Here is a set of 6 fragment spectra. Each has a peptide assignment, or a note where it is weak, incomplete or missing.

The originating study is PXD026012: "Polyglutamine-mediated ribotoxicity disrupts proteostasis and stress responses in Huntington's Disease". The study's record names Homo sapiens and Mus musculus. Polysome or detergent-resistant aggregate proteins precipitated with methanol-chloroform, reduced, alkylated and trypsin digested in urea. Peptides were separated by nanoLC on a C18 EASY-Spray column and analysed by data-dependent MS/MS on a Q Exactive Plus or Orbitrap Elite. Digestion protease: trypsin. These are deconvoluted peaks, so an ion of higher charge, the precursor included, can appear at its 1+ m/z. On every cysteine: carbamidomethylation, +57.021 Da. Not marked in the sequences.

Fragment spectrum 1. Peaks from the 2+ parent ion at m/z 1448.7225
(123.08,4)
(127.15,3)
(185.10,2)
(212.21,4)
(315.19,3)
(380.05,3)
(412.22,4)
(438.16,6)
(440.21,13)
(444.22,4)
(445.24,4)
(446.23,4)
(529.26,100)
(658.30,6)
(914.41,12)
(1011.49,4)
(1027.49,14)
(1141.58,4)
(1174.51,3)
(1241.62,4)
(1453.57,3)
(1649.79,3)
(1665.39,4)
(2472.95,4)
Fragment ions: y6 529.26, y7 +E 658.30, y10 +GQA 914.41, b9 1027.49, b11 +LT 1241.62, int(PDGGL) 440.21
Candidate peptides:
- LVEALEENELTSLAEDLLGQAEPDGGLA (0.60)
Observed mass: 2895.430 Da

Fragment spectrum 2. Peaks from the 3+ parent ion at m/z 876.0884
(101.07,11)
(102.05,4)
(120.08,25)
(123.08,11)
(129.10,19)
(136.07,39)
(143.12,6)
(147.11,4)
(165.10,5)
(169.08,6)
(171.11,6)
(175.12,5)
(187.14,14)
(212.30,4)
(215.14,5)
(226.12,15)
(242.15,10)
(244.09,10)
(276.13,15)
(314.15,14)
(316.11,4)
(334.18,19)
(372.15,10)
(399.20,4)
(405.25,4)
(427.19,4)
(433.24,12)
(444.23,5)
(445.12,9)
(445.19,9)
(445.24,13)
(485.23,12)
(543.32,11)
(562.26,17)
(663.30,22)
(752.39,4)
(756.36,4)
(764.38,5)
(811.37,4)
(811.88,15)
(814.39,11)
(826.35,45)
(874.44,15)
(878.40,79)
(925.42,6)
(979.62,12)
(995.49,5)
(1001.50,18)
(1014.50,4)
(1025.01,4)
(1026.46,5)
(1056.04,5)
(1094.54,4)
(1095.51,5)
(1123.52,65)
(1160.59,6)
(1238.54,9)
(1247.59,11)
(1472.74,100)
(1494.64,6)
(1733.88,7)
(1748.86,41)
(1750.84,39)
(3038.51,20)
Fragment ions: y1 +K 147.11, y7 663.30, y8 +Y 826.35, y9 +V 925.42, y10 +T 1026.46, y11 +P 1123.52, y11(2+) 562.26, y12 +D 1238.54, b2 +AV 171.11, b3 +Y 334.18, b4 +V 433.24, y1-H2O 129.10, a2 143.12, a4 405.25, int(LGA) 242.15, int(GAQD) 372.15, Imm-Q 101.07, Imm-E 102.05, Imm-Y 136.07
Candidate peptides:
- AVYVVDDASVLGAQDPTVYGDSAGEK (0.90)
Modified residues: none; Error: -0.5 ppm; Bonds covered: 10 of 25; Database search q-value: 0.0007; Protein match: Protein KTI12 homolog (Kti12, Q9D1R2); Taxon: Mus musculus; Observed mass: 2625.243 Da

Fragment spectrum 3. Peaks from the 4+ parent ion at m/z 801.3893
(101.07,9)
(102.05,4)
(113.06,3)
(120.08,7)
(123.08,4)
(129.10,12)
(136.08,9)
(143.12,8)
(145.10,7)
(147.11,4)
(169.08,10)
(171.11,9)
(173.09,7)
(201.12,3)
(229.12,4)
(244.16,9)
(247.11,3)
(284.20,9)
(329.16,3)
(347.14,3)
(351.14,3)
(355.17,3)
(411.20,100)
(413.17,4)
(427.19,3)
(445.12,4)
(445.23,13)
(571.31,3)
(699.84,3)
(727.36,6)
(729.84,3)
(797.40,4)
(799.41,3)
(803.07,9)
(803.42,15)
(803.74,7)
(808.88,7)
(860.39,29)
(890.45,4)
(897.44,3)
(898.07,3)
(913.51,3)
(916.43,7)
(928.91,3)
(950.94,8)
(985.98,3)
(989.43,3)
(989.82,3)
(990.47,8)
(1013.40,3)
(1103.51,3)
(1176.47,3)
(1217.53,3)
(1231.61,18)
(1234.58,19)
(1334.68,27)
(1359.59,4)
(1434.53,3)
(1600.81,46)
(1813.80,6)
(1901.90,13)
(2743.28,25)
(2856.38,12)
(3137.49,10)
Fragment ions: y1 +K 147.11, y2 +P 244.16, y8 913.51, y16(2+) 916.43, y25 2743.28, y26 +L 2856.38, b3 +M[Oxidation]AQ 347.14, y1-H2O 129.10, Imm-Q 101.07, Imm-E 102.05, Imm-F 120.08, Imm-Y 136.08
Candidate peptides:
- M[Oxidation]AQLGPISDAKENPYGEDDNKSPFPLQPK (0.60)
Observed mass: 3201.528 Da

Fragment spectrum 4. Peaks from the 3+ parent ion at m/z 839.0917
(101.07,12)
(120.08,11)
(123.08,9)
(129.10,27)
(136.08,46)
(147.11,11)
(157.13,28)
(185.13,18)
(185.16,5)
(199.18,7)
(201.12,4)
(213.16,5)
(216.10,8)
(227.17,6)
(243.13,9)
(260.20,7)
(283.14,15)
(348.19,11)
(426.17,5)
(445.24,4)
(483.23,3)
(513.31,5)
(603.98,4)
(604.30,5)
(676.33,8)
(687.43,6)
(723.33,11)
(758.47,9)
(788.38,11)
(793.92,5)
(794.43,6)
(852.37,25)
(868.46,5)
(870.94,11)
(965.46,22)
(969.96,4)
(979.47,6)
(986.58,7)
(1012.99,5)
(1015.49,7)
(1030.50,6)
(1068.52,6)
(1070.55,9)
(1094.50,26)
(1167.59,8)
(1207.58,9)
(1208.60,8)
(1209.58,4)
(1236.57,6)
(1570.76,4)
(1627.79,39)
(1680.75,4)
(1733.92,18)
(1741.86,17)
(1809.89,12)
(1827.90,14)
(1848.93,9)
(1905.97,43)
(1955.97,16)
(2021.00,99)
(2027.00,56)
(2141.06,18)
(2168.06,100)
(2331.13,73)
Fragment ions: y5 513.31, y15 1733.92, y16 +D 1848.93, y17 +G 1905.97, y18 +D 2021.00, y19 +F 2168.06, y20 +Y 2331.13, b2 +AI 185.13, b3 +Y 348.19, b14-H2O 1627.79, a2 157.13, int(IV-CO) 185.16, int(IV) 213.16, int(EI) 243.13, int(YFD) 426.17, Imm-Q 101.07, Imm-F 120.08, Imm-Y 136.08
Candidate peptides:
- AIYFDGDFGQIVRYDEIPAGLR (0.90)
Modified residues: none; Error: -0.4 ppm; Bonds covered: 7 of 21; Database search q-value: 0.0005; Protein match: Elongation factor G, mitochondrial (Gfm1, Q8K0D5); Taxon: Mus musculus; Observed mass: 2514.253 Da

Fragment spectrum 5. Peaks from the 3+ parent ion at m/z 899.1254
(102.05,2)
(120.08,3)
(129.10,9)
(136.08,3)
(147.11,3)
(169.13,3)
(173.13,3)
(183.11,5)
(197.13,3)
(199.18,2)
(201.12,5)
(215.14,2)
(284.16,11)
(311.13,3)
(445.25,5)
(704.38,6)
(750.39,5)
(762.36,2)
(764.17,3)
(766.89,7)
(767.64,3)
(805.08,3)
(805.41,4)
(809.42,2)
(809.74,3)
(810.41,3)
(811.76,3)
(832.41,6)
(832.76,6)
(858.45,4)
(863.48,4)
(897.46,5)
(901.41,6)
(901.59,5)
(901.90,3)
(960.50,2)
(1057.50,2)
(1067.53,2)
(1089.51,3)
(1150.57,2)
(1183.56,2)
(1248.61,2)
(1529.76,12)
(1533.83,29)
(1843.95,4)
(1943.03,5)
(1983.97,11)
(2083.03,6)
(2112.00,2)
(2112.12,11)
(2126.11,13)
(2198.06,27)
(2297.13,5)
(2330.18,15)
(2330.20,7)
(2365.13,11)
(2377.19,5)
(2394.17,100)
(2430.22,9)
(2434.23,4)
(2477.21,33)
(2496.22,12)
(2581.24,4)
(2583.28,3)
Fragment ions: y1 +K 147.11, y7 750.39, y8 +I 863.48, y17 1983.97, y18 +V 2083.03, y19 +D 2198.06, y20 +V 2297.13, y21 +P 2394.17, y22(3+) +T 832.41, b2 +IS 201.12, y1-H2O 129.10, y21-CH4SO 2330.18, y22-H2O 2477.21, b2-H2O 183.11, b3-H2O 284.16, a2 173.13, int(PV-CO) 169.13, int(PV) 197.13, int(IT) 215.14, Imm-E 102.05
Candidate peptides:
- ISTPVDVNNREM[Oxidation]M[Oxidation]LSIINSSITTK (0.90)
Modified residues: oxidation on M12 and oxidation on M13; Error: -0.9 ppm; Bonds covered: 9 of 23; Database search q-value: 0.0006; Protein match: T-complex protein 1 subunit gamma (Cct3, P80318); Taxon: Mus musculus; Observed mass: 2694.354 Da

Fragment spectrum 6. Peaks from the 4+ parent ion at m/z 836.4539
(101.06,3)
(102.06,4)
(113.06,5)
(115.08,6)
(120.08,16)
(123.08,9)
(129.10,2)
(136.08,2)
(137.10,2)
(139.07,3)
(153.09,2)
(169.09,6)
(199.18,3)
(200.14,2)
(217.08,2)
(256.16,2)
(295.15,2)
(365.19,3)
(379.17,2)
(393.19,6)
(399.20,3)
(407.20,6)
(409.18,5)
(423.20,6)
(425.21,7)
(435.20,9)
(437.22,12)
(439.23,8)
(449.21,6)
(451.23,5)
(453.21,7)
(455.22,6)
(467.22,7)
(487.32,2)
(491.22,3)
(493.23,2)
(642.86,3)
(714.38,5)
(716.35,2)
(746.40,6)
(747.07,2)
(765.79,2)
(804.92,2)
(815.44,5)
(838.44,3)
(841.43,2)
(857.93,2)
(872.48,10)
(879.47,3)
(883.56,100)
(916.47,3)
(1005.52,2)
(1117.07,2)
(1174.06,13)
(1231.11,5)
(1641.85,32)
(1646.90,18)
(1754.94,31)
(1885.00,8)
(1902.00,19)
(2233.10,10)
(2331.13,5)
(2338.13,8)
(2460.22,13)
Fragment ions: y4 487.32, y8 883.56, b13(2+) 714.38, b15 +VD 1641.85, b16 +L 1754.94, b17 +F 1902.00, b20 +SED 2233.10, b20(2+) 1117.07, b21(2+) +N 1174.06, b22 +I 2460.22, y1-H2O 129.10, b17-NH3 1885.00, int(ES) 217.08, Imm-E 102.06, Imm-F 120.08
Candidate peptides:
- QRVPTKLESLMGSVDLFSEDNIPSLVNILK (0.90)
Modified residues: none; Error: -1.2 ppm; Bonds covered: 8 of 29; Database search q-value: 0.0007; Protein match: Myb-binding protein 1A (Mybbp1a, Q7TPV4); Taxon: Mus musculus; Observed mass: 3341.786 Da